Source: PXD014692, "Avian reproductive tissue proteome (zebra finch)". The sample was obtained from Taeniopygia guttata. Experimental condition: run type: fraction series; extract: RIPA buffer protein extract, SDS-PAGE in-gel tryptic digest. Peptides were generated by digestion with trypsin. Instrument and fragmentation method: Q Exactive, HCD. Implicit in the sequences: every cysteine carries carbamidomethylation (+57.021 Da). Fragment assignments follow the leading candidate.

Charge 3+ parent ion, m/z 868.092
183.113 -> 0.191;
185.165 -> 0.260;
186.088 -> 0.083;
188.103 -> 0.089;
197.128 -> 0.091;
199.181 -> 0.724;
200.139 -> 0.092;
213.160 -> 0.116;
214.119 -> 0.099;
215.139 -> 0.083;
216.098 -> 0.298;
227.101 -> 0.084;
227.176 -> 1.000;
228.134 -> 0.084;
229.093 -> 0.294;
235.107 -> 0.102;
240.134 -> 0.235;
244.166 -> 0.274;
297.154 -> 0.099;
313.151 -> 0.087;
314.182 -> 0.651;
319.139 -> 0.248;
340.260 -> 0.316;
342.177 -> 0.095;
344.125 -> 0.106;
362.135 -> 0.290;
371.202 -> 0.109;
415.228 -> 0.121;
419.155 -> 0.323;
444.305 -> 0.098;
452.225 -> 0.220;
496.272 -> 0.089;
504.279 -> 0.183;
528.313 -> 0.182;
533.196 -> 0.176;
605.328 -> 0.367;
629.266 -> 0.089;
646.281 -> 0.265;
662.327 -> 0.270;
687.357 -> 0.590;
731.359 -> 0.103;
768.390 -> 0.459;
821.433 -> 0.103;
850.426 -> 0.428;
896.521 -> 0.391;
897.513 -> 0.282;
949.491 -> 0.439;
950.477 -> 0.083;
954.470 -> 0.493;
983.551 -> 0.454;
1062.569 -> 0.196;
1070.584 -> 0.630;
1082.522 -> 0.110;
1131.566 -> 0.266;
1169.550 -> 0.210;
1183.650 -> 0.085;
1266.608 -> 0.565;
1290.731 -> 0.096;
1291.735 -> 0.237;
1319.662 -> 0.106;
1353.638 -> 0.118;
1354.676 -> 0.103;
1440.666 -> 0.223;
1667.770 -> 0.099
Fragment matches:
504.28 y4+
605.33 y5+ +T
768.39 y6+ +Y
954.47 y7+ +W
1082.52 y8+ +Q
1169.55 y9+ +S
1266.61 y10+ +P
1353.64 y11+ +S
1440.67 y12+ +S
1667.77 y15+ +GGL
229.09 b4+
342.18 b5+ +L
452.23 b7-H2O+
314.18 a5+
216.10 GAS internal
228.13 GGL internal
313.15 PSQ internal
Call: GGGGLGASLAGHGGLSSPSQWYTSIER (confidence 90%)
Theoretical neutral mass: 2601.2572 Da
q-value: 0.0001
Protein: LEM domain-containing protein 2 (LEMD2, H0YU81)
Location: 185-211
Protein's organism: Taeniopygia guttata
Precursor neutral mass: 2601.254 Da
Order not fixed by the main ion series: G6-H12, G13-L15, S24-R27